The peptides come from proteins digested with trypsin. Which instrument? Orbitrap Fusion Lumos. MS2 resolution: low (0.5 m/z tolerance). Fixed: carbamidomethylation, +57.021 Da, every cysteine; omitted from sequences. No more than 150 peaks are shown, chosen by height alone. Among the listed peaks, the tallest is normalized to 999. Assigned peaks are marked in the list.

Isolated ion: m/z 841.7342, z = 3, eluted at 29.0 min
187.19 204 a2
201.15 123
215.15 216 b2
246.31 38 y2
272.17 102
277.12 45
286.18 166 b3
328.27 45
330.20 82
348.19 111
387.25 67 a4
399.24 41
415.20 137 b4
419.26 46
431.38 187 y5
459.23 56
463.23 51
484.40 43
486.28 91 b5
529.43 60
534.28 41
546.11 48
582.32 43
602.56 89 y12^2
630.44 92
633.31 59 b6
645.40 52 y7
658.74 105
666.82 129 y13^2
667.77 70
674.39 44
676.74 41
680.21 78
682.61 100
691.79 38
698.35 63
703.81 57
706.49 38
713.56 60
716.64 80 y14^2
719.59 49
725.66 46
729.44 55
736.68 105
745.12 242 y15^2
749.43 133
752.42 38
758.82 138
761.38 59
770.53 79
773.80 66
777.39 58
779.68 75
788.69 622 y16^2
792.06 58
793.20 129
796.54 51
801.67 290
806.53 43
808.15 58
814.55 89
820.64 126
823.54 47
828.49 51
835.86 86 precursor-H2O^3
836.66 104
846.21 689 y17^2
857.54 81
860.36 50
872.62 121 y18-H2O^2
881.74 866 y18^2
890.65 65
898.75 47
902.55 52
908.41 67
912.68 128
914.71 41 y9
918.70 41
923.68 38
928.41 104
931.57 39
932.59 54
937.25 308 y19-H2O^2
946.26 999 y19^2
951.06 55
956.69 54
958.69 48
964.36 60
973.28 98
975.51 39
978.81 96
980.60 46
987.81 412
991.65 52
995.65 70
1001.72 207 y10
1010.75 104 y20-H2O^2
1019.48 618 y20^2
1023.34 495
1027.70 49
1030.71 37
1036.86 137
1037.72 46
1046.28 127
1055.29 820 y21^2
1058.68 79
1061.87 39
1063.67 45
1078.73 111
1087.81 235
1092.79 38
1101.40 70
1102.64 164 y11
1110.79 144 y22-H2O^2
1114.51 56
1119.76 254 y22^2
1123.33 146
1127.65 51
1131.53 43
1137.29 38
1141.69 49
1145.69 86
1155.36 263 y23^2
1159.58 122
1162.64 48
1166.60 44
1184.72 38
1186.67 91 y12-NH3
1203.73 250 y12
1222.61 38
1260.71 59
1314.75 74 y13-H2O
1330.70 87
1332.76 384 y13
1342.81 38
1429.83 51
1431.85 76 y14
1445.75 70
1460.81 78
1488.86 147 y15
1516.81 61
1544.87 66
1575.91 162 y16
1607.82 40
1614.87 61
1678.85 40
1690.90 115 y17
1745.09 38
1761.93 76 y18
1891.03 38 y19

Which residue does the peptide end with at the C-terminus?
Lysine [K].

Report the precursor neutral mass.
It is 2522.181 Da, since (m/z − 1.00728) × 3 gives that value.

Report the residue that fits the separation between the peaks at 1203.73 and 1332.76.
The match is glutamate (E): gap 129.03, residue mass 129.04.

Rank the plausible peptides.
DVAEAM(ox)EADSGVETTSLRVDGGAVK
Estimated confidence: 0.99

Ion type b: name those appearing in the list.
b2, b3, b4, b5 and b6.